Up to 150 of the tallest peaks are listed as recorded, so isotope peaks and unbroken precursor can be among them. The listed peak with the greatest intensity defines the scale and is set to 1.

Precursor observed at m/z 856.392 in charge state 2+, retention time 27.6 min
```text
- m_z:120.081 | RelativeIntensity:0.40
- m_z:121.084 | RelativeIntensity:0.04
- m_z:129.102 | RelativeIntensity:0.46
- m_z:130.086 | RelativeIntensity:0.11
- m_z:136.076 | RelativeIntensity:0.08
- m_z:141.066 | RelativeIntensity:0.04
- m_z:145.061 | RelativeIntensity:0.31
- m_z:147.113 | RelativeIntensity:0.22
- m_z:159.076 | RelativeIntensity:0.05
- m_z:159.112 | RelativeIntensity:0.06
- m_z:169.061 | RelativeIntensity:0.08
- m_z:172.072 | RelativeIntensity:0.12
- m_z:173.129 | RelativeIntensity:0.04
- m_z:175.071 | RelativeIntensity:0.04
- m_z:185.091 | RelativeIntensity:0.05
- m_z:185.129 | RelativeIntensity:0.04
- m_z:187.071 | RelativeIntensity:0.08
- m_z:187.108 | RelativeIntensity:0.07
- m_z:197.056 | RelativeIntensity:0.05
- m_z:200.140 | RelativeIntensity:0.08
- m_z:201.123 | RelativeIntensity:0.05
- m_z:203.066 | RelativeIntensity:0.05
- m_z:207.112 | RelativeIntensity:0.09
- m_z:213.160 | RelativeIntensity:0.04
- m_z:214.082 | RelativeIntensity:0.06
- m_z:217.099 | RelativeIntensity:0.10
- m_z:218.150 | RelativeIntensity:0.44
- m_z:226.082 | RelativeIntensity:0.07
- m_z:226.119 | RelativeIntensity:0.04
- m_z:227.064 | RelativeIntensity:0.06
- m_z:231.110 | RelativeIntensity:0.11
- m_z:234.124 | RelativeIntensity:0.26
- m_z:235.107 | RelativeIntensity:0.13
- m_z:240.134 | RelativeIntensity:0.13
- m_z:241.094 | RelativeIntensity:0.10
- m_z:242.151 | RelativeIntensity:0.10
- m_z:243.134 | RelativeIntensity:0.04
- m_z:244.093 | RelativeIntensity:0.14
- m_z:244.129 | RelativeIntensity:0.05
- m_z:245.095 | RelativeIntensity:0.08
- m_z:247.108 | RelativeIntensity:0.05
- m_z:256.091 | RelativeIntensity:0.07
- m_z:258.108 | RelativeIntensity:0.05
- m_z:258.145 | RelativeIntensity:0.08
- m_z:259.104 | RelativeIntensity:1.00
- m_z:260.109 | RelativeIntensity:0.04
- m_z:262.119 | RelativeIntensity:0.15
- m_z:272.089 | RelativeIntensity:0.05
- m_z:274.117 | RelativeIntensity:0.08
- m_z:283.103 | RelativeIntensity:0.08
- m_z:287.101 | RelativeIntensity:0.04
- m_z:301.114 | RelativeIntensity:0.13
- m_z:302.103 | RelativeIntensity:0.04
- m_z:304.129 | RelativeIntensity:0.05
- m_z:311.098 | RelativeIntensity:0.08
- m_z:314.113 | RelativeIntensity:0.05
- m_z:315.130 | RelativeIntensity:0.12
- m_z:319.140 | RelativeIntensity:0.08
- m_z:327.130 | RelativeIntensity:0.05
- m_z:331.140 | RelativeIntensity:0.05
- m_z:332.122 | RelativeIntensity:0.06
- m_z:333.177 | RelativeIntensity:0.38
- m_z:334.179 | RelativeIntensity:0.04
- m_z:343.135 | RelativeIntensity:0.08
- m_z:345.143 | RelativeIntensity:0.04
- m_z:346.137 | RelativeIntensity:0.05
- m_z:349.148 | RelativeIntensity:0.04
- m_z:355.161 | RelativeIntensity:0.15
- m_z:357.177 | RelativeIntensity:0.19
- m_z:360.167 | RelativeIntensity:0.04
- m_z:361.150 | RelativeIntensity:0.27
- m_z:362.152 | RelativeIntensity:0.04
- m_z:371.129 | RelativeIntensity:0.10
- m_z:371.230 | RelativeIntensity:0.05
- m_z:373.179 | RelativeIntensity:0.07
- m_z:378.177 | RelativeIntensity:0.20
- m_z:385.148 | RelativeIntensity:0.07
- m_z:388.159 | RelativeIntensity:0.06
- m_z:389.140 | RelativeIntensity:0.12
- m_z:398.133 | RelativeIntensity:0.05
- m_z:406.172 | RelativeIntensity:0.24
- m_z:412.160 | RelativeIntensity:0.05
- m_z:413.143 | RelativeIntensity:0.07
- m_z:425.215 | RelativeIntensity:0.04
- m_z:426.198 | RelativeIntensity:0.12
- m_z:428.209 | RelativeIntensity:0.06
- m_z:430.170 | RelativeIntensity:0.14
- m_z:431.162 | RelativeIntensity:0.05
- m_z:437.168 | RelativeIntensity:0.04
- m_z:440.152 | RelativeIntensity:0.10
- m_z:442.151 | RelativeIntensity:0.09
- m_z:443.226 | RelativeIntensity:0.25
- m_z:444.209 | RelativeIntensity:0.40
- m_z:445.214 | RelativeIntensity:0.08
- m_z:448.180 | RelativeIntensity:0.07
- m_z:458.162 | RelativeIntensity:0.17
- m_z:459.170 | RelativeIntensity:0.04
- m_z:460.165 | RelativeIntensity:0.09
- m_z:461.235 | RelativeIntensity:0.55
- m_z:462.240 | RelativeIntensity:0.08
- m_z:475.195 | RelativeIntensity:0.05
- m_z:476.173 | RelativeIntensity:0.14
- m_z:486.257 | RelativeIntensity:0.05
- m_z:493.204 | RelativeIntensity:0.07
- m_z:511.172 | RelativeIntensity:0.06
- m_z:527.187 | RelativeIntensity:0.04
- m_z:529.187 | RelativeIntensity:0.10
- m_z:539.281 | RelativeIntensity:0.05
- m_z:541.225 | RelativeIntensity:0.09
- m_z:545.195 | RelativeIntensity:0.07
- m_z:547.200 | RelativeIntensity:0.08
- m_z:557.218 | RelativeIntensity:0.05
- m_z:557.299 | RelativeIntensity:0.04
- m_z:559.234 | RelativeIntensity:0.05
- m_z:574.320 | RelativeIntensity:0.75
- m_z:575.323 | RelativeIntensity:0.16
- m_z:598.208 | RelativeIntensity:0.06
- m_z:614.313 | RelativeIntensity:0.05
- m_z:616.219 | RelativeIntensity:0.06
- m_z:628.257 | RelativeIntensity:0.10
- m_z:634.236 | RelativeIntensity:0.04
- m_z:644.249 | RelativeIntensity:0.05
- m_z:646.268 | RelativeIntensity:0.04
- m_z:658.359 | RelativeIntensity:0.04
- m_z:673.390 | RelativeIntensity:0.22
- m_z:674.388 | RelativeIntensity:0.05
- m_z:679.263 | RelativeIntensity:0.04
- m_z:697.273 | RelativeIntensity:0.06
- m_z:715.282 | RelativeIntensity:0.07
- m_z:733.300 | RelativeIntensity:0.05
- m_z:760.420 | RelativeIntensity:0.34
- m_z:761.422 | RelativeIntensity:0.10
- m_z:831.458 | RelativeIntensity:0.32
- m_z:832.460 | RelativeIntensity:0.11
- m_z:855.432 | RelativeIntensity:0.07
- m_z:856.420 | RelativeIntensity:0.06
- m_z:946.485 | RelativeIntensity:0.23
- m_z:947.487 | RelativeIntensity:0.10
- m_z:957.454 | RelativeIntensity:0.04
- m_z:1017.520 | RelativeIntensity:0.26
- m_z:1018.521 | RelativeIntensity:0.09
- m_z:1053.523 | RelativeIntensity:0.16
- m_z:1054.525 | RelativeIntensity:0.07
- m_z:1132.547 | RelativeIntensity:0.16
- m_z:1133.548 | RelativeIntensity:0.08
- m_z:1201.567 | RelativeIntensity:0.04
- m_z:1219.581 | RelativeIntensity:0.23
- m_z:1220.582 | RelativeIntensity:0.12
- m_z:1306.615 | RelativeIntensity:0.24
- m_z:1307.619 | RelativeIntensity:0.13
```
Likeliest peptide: SGNFSSDADASVIQDAK - secure, 99%
PTMs: none; Formula: C70H110N20O30; Theoretical neutral mass: 1710.7697 Da; Intensity explained: 69%; Cleavages seen: 15 of 16; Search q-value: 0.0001; Protein: Bet v1-like protein (AA0117_g4535, A0A177DF78); Protein positions: 119-135; Neutral mass: 1710.769 Da; Residues the ladder does not order: S1-G2
Identified fragments:
mz,ion
120.081,Imm-F
121.084,Imm-F isotope
129.102,y1-H2O
130.086,y1-NH3
141.066,internal-AS-H2O
145.061,b2
147.113,y1
159.076,internal-AS
159.112,internal-SV-CO
172.072,internal-GN
175.071,internal-SS
187.071,internal-DA
187.108,internal-SV
200.140,y2-H2O
201.123,y2-NH3
203.066,internal-SD
207.112,internal-FS-CO
213.160,internal-VI
217.099,internal-FS-H2O
218.150,y2
231.110,a3
234.124,internal-NF-CO
235.107,internal-FS
240.134,internal-ASV-H2O
241.094,b3-H2O
242.151,internal-IQ
244.093,internal-QD
258.108,internal-ADA
258.145,internal-ASV
259.104,b3
260.109,b3 isotope
262.119,internal-NF
315.130,internal-QDA
319.140,internal-GNF
331.140,internal-NFS-H2O
333.177,y3
334.179,y3 isotope
345.143,internal-ADAS
349.148,internal-NFS
357.177,internal-IQD
371.230,internal-ASVI
378.177,a4
388.159,b4-H2O
406.172,b4
437.168,internal-FSSD
443.226,y4-H2O
444.209,y4-NH3
445.214,y4-NH3 isotope
461.235,y4
462.240,y4 isotope
475.195,b5-H2O
476.173,b5-NH3
493.204,b5
574.320,y5
575.323,y5 isotope
673.390,y6
674.388,y6 isotope
760.420,y7
761.422,y7 isotope
831.458,y8
832.460,y8 isotope
946.485,y9
947.487,y9 isotope
1017.520,y10
1018.521,y10 isotope
1132.547,y11
1133.548,y11 isotope
1201.567,y12-H2O
1219.581,y12
1220.582,y12 isotope
1306.615,y13
1307.619,y13 isotope

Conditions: Conditions of this sample: organism: Alternaria alternata; material: resting conidia. Proteins were digested with trypsin. The instrument in this experiment was Q Exactive.